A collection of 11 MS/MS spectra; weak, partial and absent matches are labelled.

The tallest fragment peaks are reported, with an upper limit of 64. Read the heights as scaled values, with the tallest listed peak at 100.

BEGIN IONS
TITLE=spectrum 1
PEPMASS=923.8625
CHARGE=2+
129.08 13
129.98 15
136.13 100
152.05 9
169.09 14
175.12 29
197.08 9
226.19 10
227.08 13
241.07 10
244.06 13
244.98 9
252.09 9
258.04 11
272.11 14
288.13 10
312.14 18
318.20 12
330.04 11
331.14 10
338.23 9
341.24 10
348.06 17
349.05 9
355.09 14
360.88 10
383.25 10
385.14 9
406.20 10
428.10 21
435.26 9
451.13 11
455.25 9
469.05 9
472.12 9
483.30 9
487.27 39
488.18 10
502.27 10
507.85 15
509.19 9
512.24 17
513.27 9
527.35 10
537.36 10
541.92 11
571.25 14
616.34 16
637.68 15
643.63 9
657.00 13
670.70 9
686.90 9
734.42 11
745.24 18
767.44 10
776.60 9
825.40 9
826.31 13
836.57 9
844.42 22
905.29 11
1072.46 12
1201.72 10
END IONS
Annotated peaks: -
Call: unassigned

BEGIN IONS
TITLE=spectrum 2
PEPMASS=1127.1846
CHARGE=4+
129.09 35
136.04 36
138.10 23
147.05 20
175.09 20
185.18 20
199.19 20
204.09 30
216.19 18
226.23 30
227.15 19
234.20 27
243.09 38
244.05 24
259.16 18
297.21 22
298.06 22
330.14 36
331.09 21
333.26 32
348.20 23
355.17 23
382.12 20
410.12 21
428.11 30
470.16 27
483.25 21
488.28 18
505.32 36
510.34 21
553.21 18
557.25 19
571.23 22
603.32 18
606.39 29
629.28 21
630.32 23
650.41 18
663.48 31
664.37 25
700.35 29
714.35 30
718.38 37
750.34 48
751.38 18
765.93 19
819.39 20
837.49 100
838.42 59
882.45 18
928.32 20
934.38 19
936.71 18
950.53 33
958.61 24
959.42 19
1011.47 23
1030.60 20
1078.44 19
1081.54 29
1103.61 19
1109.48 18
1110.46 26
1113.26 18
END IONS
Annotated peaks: -
Call: no peptide assigned

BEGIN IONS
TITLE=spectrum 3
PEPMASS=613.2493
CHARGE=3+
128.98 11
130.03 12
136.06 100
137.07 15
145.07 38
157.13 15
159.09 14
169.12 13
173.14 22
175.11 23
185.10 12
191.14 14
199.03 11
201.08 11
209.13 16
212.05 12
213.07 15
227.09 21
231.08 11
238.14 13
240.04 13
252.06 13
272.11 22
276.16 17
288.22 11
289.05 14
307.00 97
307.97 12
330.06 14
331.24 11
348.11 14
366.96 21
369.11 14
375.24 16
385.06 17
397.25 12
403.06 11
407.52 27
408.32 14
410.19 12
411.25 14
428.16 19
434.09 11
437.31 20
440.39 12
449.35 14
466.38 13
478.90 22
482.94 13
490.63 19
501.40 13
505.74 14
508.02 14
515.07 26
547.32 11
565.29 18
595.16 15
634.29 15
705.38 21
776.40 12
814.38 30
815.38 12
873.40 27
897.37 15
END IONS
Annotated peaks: 175.11 y1+ +R; 276.16 y2+ +T; 375.24 y3+ +V; 814.38 y6+ +PY(+79.97)V; 173.14 b2+ +TA; 565.29 b6+; 157.13 y1-H2O+; 449.35 y7-H3PO4++; 145.07 a2+; 815.38 y6+ isotope
Call: TAGTSFMM(+15.99)T(+79.97)PY(+79.97)VVTR
Est. probability: 0.55
Runners-up: TAGTSFM(+15.99)MT(+79.97)PY(+79.97)VVTR [0.40]
These differ only in where the modification sits.

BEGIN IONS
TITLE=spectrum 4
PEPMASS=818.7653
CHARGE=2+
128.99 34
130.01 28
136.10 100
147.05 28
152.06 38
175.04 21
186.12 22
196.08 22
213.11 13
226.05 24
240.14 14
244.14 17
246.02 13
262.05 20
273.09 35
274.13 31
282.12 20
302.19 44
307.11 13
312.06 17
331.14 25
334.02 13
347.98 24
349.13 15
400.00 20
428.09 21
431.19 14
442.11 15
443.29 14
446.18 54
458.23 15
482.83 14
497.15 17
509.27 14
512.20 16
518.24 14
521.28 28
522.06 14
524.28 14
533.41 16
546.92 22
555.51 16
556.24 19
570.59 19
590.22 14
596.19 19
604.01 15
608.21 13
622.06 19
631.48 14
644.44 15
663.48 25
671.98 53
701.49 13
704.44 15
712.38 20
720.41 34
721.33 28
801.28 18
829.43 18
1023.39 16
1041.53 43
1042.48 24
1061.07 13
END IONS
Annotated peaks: 147.05 y1+ +K; 262.05 y2+ +D; 446.18 y4+ +PS; 128.99 y1-H2O+; 244.14 y2-H2O+; 428.09 y4-H2O+; 829.43 y8-H3PO4+; 1041.53 y10-H3PO4+; 400.00 b3-H3PO4+; 497.15 b4-H3PO4+; 331.14 b2+ or y3-H2O+; 136.10 immonium Y
Call: S(+79.97)YS(+79.97)PDGKES(+79.97)PSDK
Est. probability: 0.70
Runners-up: SY(+79.97)S(+79.97)PDGKES(+79.97)PSDK [0.25]
These differ only in where the modification sits.
From protein: Matrin-3 (Matr3, Q8K310)

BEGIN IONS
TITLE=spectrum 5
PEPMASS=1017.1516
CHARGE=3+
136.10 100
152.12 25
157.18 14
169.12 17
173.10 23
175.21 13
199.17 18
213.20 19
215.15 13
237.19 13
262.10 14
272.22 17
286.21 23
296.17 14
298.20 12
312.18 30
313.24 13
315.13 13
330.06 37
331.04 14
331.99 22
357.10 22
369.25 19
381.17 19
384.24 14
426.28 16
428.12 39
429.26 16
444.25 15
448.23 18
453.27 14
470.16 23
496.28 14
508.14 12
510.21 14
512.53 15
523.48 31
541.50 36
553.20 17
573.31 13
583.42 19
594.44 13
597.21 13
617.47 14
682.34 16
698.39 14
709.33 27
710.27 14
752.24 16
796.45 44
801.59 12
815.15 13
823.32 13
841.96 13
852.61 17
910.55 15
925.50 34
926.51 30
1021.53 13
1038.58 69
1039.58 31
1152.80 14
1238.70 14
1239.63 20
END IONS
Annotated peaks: -
Call: unassigned

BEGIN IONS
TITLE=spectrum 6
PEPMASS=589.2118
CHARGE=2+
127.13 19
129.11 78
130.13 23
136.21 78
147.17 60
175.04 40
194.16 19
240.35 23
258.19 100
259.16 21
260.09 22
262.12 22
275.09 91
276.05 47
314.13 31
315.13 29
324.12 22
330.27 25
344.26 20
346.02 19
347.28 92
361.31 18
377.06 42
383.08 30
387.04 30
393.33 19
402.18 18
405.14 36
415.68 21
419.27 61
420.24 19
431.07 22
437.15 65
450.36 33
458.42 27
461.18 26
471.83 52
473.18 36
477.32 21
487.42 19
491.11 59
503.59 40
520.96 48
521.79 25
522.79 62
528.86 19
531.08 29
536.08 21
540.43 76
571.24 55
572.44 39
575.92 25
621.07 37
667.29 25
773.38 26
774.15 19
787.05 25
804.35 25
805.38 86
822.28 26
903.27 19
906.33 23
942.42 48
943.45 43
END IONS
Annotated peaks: 147.17 y1+ +K; 405.14 y3+ +EE; 621.07 y5+ +SE; 903.27 y7+ +S(+79.97)D; 520.96 y8++ +H; 275.09 b2+ +HH; 129.11 y1-H2O+; 805.38 y7-H3PO4+; 942.42 y8-H3PO4+; 471.83 y8-H3PO4++; 344.26 b3-H3PO4+; 804.35 b7-H3PO4+; 387.04 b6++ or y3-H2O+; 540.43 parent-H3PO4++
Call: HHS(+79.97)DSEEEK
Est. probability: 0.70
Runners-up: HHSDS(+79.97)EEEK [0.30]
These differ only in where the modification sits.
From protein: Zinc finger CCCH domain-containing protein 4 (Zc3h4, Q6ZPZ3)

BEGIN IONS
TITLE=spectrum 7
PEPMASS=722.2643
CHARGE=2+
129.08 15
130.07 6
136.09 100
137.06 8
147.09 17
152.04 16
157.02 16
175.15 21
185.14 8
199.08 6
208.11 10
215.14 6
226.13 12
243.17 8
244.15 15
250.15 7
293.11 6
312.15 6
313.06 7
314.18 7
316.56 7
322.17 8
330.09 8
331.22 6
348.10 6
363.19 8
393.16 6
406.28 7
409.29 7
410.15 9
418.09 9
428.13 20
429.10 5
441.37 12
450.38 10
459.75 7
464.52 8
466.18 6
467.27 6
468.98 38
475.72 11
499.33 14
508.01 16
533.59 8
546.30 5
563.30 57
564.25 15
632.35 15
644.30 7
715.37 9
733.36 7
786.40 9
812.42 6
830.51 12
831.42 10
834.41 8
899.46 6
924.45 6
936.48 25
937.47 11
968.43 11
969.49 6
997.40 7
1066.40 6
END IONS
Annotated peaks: 175.15 y1+ +R; 322.17 y2+ +F; 409.29 y3+ +S; 466.18 y4+ +G; 563.30 y5+ +P; 632.35 y6-H3PO4+; 733.36 y7-H3PO4+; 830.51 y8-H3PO4+; 997.40 y9-H2O+; 157.02 b2-H3PO4+; 244.15 b3-H3PO4+; 418.09 b5-H3PO4+; 314.18 a3+; 564.25 y5+ isotope
Call: SS(+79.97)SSSPTS(+79.97)PGSFR
Est. probability: 0.35
Runners-up: SSSSS(+79.97)PTS(+79.97)PGSFR [0.25]; S(+79.97)SSSSPTS(+79.97)PGSFR [0.25]; SSSS(+79.97)SPTS(+79.97)PGSFR [0.05]
These differ only in where the modification sits.
From protein: Serine/threonine-protein kinase DCLK2 (Dclk2, Q6PGN3)

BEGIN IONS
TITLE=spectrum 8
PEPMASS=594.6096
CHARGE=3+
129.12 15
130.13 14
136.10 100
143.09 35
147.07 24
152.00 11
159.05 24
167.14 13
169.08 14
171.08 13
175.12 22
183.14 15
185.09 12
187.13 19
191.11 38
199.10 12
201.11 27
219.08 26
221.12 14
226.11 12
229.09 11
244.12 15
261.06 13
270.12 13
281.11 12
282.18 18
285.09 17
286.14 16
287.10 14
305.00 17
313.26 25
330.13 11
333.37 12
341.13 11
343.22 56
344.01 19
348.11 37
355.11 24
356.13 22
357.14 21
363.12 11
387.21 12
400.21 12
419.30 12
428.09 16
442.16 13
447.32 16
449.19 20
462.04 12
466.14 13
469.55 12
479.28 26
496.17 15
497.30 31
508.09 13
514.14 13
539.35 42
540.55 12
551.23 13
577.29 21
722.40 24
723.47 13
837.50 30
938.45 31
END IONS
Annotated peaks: 175.12 y1+ +R; 343.22 y3+ +PA; 442.16 y4+ +V; 539.35 y5+ +P; 219.08 b2+ +SM; 348.11 b3+ +E; 229.09 y2-NH3+; 722.40 y8-H3PO4+; 938.45 y10-H3PO4+; 201.11 b2-H2O+; 330.13 b3-H2O+; 191.11 a2+; 540.55 y5+ isotope; 723.47 y8-H3PO4+ isotope
Call: SMEVLSVTDGGS(+79.97)PVPAR
Est. probability: 0.99
Runners-up: n/a
Chemical formula: C71H121N20O29PS
Calculated monoisotopic mass: 1780.8067 Da
From protein: Serine/threonine-protein kinase BRSK2 (Brsk2, Q69Z98)

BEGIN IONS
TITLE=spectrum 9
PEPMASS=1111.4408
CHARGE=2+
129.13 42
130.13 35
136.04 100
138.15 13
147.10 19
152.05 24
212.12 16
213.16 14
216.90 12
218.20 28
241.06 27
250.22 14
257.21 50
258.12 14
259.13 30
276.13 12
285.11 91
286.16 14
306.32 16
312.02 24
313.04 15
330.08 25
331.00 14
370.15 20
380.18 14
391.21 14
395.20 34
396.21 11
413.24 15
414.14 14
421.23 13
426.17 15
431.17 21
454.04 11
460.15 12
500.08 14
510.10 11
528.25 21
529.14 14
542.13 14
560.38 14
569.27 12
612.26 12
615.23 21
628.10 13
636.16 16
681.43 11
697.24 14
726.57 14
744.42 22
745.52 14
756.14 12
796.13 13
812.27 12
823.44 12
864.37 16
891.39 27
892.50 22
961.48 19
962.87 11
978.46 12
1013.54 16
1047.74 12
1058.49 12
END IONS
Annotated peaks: -
Call: unidentified

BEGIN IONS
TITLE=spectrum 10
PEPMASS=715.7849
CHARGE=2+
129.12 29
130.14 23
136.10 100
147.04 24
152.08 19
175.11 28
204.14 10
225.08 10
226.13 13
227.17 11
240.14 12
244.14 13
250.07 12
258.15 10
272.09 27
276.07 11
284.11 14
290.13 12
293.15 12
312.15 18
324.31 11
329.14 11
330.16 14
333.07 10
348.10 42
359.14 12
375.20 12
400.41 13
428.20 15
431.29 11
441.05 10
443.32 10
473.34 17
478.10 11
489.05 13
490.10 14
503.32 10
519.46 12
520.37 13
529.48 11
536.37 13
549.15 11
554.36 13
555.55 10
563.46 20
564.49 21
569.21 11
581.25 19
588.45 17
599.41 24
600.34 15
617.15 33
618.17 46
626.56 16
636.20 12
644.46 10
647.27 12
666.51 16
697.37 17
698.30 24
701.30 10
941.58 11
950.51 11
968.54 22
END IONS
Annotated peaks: -
Call: none found

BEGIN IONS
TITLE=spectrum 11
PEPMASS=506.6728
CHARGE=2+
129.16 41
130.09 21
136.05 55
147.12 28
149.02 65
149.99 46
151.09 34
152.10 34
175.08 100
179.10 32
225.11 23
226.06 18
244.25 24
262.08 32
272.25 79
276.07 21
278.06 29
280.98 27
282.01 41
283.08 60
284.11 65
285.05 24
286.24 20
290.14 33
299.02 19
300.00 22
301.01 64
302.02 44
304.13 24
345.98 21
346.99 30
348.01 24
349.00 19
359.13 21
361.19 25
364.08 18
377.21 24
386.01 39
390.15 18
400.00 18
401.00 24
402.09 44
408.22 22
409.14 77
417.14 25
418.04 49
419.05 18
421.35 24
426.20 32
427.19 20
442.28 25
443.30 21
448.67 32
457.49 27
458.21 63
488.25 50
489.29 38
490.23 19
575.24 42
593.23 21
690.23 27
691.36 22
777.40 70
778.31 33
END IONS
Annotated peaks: 175.08 y1+ +R; 290.14 y2+ +D; 377.21 y3+ +S; 593.23 y5+ +TD; 359.13 y3-H2O+; 690.23 y6-H2O+; 777.40 y7-H3PO4+; 402.09 b3-H2O+; 778.31 y7-H3PO4+ isotope
Call: HS(+79.97)DTDSDR
Est. probability: 0.55
Runners-up: HSDT(+79.97)DSDR [0.30]; HSDTDS(+79.97)DR [0.10]
These differ only in where the modification sits.
From protein: Translocation protein SEC62 (Sec62, Q8BU14)

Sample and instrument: The analysed material came from Mus musculus. Tandem mass spectra were obtained on Orbitrap Fusion Lumos. The fragment scans are low resolution (about ±0.5 m/z).